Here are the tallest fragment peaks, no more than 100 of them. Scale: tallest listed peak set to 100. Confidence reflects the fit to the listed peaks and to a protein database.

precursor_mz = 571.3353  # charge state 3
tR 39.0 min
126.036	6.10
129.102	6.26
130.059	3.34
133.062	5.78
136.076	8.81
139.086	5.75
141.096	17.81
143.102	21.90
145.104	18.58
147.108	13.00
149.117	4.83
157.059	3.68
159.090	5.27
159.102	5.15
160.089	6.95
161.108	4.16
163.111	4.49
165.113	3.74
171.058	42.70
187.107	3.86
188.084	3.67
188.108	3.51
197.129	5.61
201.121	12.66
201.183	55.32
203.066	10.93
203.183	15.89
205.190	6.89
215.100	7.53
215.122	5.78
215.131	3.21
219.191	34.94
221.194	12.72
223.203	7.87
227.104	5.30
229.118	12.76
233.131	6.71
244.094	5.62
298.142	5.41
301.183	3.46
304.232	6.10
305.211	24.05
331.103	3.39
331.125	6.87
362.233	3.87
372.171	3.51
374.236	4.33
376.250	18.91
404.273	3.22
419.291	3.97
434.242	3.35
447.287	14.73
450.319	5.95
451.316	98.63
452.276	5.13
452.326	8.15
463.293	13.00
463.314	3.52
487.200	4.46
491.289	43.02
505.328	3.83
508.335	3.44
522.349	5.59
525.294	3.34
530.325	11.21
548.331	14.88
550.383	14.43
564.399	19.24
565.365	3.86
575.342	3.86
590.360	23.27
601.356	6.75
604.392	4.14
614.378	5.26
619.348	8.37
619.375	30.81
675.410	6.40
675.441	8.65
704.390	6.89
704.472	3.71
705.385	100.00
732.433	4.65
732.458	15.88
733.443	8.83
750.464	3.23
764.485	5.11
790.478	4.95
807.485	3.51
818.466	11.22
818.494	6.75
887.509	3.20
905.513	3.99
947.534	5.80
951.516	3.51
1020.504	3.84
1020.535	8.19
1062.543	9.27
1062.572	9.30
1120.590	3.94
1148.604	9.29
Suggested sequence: (itraq8)-WVDISDQLK(itraq8)
P(correct): 0.99
Formula: C64[13C]14H126N18[15N]2O22; Calculated monoisotopic mass: 1710.9766 Da; Mass error: +4.4 ppm; Explained intensity: 35%; Bonds covered: 8 of 8
Ion assignments: immonium W = 159.09; tag ion = 305.21; int(SDQ) = 331.13; y1 = 451.32; a1 = 463.29; b1 = 491.29; y2 = 564.40; b2 = 590.36; y3-NH3 = 675.44; b3 = 705.39; a4 = 790.48; y4 = 807.49; b4 = 818.47; b5 = 905.51; b6 = 1020.54; a7 = 1120.59; b7 = 1148.60

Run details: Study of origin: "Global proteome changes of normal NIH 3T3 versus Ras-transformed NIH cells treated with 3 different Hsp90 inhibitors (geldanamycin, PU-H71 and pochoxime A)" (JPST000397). Organism(s): Mus musculus. An isogenic pair of normal and Ras-transformed NIH-3T3 mouse fibroblasts was used to test how three chemically different Hsp90 inhibitors (geldanamycin, PU-H71, pochoxime A) change the proteome, and whether transformed cells are more sensitive. Cells were treated at IC25 doses or with DMSO for 24 h, and the eight conditions were multiplexed with iTRAQ 8-plex in three biological experiments, each fractionated before LC-MS/MS. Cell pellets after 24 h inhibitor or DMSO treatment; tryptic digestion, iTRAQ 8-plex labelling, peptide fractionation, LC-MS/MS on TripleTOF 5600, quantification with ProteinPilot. Conditions of this sample: material: cultured fibroblast cells; time: 24 h treatment; medium: DMEM with 10% fetal bovine serum; mixed in run: normal NIH-3T3 and Ras-transformed NIH-3T3 cells treated with vehicle (DMSO), geldanamycin, PU-H71 or pochoxime A. Proteolytic enzyme: trypsin. Measured on TripleTOF 5600.